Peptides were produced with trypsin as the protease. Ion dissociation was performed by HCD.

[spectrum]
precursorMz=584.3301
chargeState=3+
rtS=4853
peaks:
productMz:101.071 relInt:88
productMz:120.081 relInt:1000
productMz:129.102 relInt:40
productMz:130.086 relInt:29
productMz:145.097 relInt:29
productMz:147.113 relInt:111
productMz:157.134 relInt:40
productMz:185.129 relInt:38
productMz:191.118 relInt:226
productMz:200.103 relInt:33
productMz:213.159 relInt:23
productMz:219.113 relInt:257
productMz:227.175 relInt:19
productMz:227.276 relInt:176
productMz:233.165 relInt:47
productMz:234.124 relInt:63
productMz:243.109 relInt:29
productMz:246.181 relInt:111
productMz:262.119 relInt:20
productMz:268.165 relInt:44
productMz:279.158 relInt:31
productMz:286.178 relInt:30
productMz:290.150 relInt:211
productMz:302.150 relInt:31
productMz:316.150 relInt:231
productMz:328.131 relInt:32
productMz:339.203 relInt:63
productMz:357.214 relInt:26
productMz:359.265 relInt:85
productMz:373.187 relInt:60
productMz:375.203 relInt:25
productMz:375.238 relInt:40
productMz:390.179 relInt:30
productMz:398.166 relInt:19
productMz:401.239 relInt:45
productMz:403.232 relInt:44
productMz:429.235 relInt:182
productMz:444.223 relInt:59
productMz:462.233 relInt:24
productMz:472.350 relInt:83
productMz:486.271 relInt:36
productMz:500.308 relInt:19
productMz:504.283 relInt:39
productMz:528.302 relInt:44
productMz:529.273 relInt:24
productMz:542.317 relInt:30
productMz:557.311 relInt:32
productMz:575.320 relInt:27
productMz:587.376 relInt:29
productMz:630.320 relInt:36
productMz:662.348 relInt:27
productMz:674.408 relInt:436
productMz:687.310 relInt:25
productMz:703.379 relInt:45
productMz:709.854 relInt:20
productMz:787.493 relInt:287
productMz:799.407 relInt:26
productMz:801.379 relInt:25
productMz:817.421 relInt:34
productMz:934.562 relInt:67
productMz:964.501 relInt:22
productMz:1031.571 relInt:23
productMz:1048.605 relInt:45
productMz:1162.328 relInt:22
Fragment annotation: y1 +K (147.11) | y2 +V (246.18) | y3 +L (359.27) | y4 +L (472.35) | y5 +D (587.38) | y6 +S (674.41) | y7 +I (787.49) | y8 +F (934.56) | y9 +N (1048.61) | b2 +FA (219.11) | b3 +A (290.15) | b4 +L (403.23) | b5 +T (504.28) | b6 +A (575.32) | b7 +Q (703.38) | b8 +N (817.42) | y1-H2O (129.10) | y1-NH3 (130.09) | y9-NH3 (1031.57) | b5-H2O (486.27) | b6-H2O (557.31) | b8-H2O (799.41) | a2 (191.12) | a4 (375.24) | internal AL-CO (157.13) | internal AL (185.13) | internal AQ (200.10) | internal LV (213.16) | internal LL (227.18) | internal NF-CO (234.12) | internal QN (243.11) | internal NF (262.12) | internal ALT-H2O (268.17) | internal ALT (286.18) | internal ISD (316.15) | internal AALT (357.21) | internal NFI (375.20) | internal QNF (390.18) | internal ISDL (429.24) | internal NFIS (462.23) | imm. Q (101.07) | imm. F (120.08)
Best candidate: FAALTAQNFISDLLVK
Confidence: 99%
Close rivals: none
Modifications: none; Precursor mass error: +1.1 ppm; Intensity explained: 83%; Backbone bonds with an ion: 14 of 15; Order taken from the database: F1-A2